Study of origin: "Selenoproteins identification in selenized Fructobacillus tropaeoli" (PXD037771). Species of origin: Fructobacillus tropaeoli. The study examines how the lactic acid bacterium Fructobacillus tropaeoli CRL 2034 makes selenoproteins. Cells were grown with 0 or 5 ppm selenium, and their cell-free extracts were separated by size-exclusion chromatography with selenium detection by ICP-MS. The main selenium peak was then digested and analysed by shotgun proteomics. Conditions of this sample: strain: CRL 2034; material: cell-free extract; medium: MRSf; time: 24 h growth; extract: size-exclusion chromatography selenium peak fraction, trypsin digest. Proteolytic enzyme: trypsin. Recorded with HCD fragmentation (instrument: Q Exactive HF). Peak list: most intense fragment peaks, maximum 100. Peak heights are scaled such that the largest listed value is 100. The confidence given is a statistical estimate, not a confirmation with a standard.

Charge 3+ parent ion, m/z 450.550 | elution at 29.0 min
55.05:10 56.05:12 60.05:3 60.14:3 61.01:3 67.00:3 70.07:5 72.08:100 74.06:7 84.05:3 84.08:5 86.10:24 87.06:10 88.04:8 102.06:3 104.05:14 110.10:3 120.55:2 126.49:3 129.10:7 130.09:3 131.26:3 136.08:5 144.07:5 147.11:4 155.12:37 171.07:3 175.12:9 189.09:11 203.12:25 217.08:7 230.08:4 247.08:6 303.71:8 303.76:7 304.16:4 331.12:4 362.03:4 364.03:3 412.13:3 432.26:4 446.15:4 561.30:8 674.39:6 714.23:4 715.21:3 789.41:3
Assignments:
175.12	y1 +R
304.16	y2 +E
432.26	y3 +K
561.30	y4 +E
674.39	y5 +I
789.41	y6 +D
203.12	a2
189.09	int. DT-CO
217.08	int. DT
230.08	int. ND
247.08	int. MD
331.12	int. DTN
446.15	int. DTND
72.08	V immonium
74.06	T immonium
84.05	E-H2O immonium
84.08	K-NH3 immonium
86.10	L/I immonium
87.06	N immonium
88.04	D immonium
102.06	E immonium
104.05	M immonium
Candidates:
1) VMDTNDIEKER, 99%
Mods: none
Molecular formula: C54H92N16O22S
Monoisotopic mass: 1348.6293 Da
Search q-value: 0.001
Protein match: Large ribosomal subunit assembly factor BipA (bipA, A0A3F3H0F6)
Species: Fructobacillus tropaeoli
Observed mass: 1348.628 Da